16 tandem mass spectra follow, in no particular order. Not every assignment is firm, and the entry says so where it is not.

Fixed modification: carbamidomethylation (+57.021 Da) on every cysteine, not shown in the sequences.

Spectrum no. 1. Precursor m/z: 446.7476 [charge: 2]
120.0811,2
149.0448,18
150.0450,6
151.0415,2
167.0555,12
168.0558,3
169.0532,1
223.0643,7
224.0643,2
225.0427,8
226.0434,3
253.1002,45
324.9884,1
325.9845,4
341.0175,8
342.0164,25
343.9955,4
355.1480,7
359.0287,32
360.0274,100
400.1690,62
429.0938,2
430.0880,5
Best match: LDFTAGLR - 50%
Marked peaks:
ion	m/z
imm F	120.0811

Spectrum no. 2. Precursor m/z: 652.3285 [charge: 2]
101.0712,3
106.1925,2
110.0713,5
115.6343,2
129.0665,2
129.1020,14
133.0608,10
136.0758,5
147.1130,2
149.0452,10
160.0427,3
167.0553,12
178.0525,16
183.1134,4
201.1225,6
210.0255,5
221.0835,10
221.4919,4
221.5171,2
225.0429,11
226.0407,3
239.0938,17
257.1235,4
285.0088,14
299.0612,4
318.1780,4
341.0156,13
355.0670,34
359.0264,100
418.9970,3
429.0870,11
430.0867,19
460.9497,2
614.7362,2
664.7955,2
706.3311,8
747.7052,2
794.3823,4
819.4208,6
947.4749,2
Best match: EVQQLSETANGK - 85%
Mods: none | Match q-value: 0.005
Marked peaks:
ion	m/z
imm Q	101.0712
y1-H2O+	129.1020
y1+	147.1130
a2+	201.1225
y3+	318.1780
y7+	706.3311
y8+	819.4208
y9+	947.4749

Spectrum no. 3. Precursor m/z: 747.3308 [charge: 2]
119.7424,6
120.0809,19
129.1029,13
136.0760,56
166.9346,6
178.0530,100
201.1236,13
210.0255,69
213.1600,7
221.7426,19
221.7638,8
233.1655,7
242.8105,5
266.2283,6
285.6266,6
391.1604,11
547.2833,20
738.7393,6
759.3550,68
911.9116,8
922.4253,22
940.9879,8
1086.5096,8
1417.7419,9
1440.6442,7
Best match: no reliable match

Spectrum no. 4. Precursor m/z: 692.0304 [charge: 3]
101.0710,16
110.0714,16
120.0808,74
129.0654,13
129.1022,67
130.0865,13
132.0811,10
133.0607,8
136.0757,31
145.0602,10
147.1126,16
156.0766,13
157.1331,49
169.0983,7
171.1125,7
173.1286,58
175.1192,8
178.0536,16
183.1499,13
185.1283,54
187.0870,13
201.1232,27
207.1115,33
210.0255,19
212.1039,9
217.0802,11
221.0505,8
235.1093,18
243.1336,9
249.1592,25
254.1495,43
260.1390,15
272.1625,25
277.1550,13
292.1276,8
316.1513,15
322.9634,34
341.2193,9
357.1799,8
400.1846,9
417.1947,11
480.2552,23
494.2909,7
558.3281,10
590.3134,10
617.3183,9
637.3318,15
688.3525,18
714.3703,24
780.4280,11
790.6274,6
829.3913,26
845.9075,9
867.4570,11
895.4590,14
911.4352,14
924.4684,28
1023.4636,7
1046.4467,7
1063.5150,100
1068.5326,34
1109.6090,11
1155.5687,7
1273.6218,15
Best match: no confident match

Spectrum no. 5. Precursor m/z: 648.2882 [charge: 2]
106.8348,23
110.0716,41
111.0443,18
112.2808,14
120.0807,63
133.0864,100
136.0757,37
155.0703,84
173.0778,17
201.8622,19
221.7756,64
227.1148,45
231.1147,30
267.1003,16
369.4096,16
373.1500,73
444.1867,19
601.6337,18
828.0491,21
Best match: no reliable match

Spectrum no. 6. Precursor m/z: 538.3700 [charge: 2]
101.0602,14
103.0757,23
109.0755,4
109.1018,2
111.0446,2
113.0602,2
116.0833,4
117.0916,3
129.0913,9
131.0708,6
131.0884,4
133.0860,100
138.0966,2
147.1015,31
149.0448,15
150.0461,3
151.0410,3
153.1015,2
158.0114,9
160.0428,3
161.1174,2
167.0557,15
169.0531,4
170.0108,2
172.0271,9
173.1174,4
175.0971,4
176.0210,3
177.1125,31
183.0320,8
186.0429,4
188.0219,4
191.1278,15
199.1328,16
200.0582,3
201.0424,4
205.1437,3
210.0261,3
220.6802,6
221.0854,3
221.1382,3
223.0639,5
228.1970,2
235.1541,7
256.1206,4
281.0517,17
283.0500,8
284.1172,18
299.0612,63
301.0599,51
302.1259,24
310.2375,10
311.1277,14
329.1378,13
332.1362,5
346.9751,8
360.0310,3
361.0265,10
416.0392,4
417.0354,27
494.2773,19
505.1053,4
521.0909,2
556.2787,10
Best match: unidentified

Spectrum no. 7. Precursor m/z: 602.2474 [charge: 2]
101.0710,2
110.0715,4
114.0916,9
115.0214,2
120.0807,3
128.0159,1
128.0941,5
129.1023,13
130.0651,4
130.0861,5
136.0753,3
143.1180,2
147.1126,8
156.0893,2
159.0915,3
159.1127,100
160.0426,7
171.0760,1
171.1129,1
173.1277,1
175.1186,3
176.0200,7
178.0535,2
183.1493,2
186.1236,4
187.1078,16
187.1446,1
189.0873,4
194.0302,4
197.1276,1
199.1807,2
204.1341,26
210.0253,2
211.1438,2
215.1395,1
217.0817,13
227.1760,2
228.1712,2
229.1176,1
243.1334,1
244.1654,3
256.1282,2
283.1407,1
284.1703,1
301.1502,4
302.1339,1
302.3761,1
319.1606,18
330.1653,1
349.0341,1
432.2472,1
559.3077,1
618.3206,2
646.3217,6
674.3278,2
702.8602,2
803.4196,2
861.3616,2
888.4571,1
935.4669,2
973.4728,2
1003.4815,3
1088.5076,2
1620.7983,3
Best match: no confident match

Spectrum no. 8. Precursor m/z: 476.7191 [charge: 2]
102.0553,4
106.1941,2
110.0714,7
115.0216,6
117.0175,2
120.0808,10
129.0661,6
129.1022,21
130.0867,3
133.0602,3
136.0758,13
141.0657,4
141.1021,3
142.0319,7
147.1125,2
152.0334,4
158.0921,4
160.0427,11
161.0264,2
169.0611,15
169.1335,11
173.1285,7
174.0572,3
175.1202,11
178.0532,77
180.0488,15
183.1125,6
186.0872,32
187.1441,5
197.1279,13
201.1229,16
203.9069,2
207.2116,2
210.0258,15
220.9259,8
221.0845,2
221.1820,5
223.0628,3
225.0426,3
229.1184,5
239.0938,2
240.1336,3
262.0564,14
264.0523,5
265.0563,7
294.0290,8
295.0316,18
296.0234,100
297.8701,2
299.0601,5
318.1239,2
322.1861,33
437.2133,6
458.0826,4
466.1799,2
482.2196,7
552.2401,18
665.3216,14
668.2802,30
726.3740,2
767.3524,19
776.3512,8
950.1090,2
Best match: GQVGEFCR - 60%
Marked peaks:
ion	m/z
imm E	102.0553
imm F	120.0808
a2+	158.0921
b2-NH3+	169.0611
y1+	175.1202
b2+	186.0872
y2-NH3+	318.1239
y3+	482.2196
y5+	668.2802
y6+	767.3524

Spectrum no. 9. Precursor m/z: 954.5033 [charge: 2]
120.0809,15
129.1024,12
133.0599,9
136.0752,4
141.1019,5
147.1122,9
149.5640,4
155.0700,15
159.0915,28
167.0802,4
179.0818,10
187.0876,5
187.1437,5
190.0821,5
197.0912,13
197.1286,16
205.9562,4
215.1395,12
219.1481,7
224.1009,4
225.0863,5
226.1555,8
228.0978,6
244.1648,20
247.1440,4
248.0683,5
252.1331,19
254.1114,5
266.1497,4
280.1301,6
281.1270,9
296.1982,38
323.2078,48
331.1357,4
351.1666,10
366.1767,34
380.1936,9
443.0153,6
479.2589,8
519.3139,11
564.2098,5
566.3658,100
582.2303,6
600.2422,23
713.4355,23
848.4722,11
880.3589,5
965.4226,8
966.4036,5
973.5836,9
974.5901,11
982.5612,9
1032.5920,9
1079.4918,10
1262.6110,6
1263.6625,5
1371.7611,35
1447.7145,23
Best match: LTVFGQDDAIESLSTAIK - 85%
Mods: none | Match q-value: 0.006
Marked peaks:
ion	m/z
imm F	120.0809
y1-H2O+	129.1024
y1+	147.1122
a2+	187.1437
b2-H2O+	197.1286
b2+	215.1395
b3-H2O+	296.1982
y5+	519.3139
y8+	848.4722
y10+	1032.5920
y14+	1447.7145

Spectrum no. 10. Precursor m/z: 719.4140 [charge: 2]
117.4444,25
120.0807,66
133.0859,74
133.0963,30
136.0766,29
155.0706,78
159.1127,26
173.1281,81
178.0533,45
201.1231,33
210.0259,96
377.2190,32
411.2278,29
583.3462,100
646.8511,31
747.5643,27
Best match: LSVELAELPPISIG - 55%
Marked peaks:
ion	m/z
a2+	173.1281
b2+	201.1231
b4-H2O+	411.2278
y6+	583.3462

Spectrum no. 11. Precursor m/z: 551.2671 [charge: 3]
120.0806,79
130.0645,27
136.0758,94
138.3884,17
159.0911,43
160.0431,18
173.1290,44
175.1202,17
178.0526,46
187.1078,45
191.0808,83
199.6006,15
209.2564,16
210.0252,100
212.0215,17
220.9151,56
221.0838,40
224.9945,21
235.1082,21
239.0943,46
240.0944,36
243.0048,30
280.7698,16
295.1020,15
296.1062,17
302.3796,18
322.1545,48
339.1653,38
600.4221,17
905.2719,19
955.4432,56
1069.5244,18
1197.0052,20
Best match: no peptide assigned

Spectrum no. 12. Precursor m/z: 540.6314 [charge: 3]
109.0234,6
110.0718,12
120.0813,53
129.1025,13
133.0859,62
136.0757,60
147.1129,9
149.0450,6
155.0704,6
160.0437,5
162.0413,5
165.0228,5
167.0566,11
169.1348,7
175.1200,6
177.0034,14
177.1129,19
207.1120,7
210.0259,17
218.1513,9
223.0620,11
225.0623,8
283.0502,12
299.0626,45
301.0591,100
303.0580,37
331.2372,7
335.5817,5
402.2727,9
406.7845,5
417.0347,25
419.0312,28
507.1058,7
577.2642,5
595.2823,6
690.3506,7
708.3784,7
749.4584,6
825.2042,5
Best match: IAHDISAYSFIALAK - 90%
Mods: none | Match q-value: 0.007
Marked peaks:
ion	m/z
imm H	110.0718
imm F	120.0813
y1-H2O+	129.1025
imm Y	136.0757
y1+	147.1129
y2+	218.1513
y3+	331.2372
y4+	402.2727
b7-H2O+	690.3506
b7+	708.3784
y7+	749.4584

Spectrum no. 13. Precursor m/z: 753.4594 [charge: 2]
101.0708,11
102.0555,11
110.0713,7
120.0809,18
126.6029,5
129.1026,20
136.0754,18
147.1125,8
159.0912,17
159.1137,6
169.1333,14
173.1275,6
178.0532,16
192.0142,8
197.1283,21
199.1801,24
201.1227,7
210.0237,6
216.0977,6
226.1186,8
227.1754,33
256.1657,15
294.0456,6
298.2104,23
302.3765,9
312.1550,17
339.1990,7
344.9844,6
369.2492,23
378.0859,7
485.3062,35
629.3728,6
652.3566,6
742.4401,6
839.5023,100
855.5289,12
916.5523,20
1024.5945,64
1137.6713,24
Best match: LLAALGQPLAQALAR - 85%
Mods: none | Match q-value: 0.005
Marked peaks:
ion	m/z
imm Q	101.0708
a2+	199.1801
QP internal	226.1186
b2+	227.1754
LAA internal	256.1657
b3+	298.2104
b4+	369.2492
y6+	629.3728
y8+	839.5023
y10+	1024.5945
y11+	1137.6713

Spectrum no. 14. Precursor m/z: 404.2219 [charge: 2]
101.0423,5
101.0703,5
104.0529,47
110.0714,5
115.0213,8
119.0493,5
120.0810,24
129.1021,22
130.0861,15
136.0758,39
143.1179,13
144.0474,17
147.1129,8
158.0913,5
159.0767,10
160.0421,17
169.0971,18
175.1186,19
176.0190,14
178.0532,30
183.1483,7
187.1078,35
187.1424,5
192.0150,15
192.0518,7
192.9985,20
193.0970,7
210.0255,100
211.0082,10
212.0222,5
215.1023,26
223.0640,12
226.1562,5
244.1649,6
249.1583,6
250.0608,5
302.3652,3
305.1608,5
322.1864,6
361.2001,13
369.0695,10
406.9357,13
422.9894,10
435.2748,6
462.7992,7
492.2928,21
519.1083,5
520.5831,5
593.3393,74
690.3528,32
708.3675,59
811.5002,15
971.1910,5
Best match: VDTGLFR - 98%
Mods: none | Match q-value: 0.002
Marked peaks:
ion	m/z
imm F	120.0810
y1-NH3+	158.0913
y1+	175.1186
a2+	187.1078
b2+	215.1023
y2-NH3+	305.1608
y2+	322.1864
y3+	435.2748
y4+	492.2928
y5+	593.3393
y6-H2O+	690.3528
y6+	708.3675

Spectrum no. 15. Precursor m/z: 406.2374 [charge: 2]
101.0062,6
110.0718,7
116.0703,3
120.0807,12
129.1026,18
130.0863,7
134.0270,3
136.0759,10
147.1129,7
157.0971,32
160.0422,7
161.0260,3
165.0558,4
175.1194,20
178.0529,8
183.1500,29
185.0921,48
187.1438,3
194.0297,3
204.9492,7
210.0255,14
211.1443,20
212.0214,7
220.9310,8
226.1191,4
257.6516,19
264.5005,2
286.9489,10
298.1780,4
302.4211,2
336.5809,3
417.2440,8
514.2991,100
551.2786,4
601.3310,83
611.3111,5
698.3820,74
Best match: no reliable match

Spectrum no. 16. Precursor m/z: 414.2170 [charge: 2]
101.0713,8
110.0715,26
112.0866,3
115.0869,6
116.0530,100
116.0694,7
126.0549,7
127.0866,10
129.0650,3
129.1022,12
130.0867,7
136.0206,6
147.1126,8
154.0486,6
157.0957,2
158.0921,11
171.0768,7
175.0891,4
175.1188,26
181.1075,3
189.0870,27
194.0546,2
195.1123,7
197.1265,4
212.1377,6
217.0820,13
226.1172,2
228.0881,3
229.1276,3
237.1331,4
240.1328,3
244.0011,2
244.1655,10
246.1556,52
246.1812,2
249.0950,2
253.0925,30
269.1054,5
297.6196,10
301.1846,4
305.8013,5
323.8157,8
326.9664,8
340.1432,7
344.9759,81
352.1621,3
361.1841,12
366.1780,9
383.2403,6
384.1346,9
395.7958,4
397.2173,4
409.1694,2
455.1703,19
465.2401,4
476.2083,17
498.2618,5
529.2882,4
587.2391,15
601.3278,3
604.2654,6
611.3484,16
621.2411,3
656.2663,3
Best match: SEIDHVK - 85%
Mods: none | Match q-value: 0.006
Marked peaks:
ion	m/z
imm H	110.0715
y1-H2O+	129.1022
y1-NH3+	130.0867
y1+	147.1126
a2+	189.0870
b2+	217.0820
y2+	246.1812
y3+	383.2403
y4+	498.2618
y5+	611.3484

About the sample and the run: enzyme=trypsin. MS used: Orbitrap Fusion. The software merged each recognised isotope cluster into one peak at charge 1.